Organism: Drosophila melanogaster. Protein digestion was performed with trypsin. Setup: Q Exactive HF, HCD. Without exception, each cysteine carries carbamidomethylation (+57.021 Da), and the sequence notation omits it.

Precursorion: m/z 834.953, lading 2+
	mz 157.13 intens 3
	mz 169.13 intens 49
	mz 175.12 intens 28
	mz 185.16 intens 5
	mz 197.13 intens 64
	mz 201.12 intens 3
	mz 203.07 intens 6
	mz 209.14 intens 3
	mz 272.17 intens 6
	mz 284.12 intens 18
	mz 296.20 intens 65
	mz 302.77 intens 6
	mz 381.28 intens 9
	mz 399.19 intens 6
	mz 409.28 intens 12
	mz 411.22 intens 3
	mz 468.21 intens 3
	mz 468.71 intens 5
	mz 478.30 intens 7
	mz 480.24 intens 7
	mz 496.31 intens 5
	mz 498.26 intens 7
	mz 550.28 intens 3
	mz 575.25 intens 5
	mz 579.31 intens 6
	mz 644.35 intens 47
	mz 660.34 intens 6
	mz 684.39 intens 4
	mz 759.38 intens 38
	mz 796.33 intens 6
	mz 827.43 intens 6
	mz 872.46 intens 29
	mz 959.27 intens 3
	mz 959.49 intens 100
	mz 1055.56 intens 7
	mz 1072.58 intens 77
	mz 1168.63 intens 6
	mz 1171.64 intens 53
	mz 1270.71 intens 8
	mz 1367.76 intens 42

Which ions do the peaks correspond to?
ion	m/z
y_1	175.12
y_6	644.35
y_7	759.38
y_8	872.46
y_9	959.49
y_9 2+	480.24
y_10	1072.58
y_11	1171.64
y_12	1270.71
y_13	1367.76
y_13 2+	684.39
b_2	203.07
b_4	399.19
b_5	498.26
y_10-NH3	1055.56
b_3-H2O	284.12
b_6-H2O	579.31
int VP-CO	169.13
int VP	197.13
int IS	201.12
int VPV	296.20
int PVVI	409.28
int PVVIS	496.31

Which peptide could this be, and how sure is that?
DSVPVVISLDGNQAVR, high

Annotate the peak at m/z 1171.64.
m/z 1171.64, ion y_11, the last 11 residues (VISLDGNQAVR), charge 1+.

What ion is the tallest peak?
The peak at m/z 959.49 is assigned to y_9, which represents the last 9 residues (SLDGNQAVR), charge 1+.

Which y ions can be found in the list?
y1, y6, y7, y8, y9, y10, y11, y12 and y13.

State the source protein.
ATP-dependent 6-phosphofructokinase (Pfk, P52034), residues 332 to 347 (shared; other genes: 2).